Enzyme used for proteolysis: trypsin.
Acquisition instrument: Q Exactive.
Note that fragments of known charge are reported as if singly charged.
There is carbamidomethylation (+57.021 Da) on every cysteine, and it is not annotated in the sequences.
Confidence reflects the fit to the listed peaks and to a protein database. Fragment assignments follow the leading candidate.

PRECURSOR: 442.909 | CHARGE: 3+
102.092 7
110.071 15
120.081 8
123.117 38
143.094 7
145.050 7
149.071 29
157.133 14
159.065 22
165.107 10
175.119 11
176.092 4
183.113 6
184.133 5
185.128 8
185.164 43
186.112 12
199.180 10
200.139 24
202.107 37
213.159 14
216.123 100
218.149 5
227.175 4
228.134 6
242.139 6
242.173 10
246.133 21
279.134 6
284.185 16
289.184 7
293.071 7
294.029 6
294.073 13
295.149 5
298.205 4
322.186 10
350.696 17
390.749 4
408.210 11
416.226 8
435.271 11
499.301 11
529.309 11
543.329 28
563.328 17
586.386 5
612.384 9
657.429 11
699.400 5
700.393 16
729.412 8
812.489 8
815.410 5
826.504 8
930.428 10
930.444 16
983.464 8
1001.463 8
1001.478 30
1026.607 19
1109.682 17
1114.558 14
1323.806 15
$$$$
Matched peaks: 110.071: imm. H | 120.081: imm. F | 175.119: y1 | 185.164: a2 | 213.159: b2 | 322.186: y2 | 350.696: y5(2+) | 408.210: y6(2+) | 435.271: y3 | 563.328: y4 | 700.393: y5 | 815.410: y6 | 930.444: y7 | 983.464: y8-H2O | 1001.478: y8 | 1114.558: y9
Putative peptide: VLLADDHQLFR, confident
Formula: C60H95N17O17 | Calculated monoisotopic mass: 1325.7092 Da | Explained intensity: 28% | Bonds covered: 9 of 10 | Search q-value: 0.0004